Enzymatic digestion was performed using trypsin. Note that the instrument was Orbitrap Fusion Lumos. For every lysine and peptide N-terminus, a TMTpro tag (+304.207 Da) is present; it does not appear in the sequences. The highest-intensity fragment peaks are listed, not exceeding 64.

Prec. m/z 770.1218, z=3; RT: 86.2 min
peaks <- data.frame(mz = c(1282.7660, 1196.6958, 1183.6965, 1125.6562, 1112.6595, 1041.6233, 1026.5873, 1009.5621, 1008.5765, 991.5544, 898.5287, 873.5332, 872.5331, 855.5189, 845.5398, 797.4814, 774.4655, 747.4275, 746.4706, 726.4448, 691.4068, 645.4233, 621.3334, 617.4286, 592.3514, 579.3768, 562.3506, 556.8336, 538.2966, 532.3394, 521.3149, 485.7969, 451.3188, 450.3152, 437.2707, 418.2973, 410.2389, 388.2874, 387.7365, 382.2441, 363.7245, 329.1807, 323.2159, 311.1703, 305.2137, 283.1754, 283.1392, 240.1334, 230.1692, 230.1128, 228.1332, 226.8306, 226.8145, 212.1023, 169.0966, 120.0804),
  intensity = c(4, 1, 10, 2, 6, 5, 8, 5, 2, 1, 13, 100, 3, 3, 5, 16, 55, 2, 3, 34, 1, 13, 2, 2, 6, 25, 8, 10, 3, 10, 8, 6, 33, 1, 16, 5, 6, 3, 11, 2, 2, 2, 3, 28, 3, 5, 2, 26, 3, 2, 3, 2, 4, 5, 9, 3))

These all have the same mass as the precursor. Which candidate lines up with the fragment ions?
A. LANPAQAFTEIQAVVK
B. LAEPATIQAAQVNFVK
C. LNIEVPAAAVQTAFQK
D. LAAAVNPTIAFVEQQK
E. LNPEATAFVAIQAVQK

C fits best. Number of matched b and y ions: 2 for A, 3 for B, 18 for C, 3 for D and 4 for E.

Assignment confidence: 0.99
Explained peaks: immonium F at 120.0804, internal PA at 169.0966, internal QT-H2O at 212.1023, internal NI at 228.1332, internal QT at 230.1128, internal PAA at 240.1334, whole tag at 305.2137, internal PAAA at 311.1703, internal VQT at 329.1807, y3++ at 363.7245, internal PAAAV at 410.2389, b1 at 418.2973, y1 at 451.3188, b2 at 532.3394, internal PAAAVQ at 538.2966, y2-NH3 at 562.3506, y2 at 579.3768, a3 at 617.4286, b3 at 645.4233, y3 at 726.4448, a4 at 746.4706, b4 at 774.4655, y4 at 797.4814, a5 at 845.5398, b5-H2O at 855.5189, b5 at 873.5332, y5 at 898.5287, y6-H2O at 1008.5765, y6-NH3 at 1009.5621, y6 at 1026.5873, b7 at 1041.6233, b8 at 1112.6595, y7 at 1125.6562, b9 at 1183.6965, y8 at 1196.6958, b10 at 1282.7660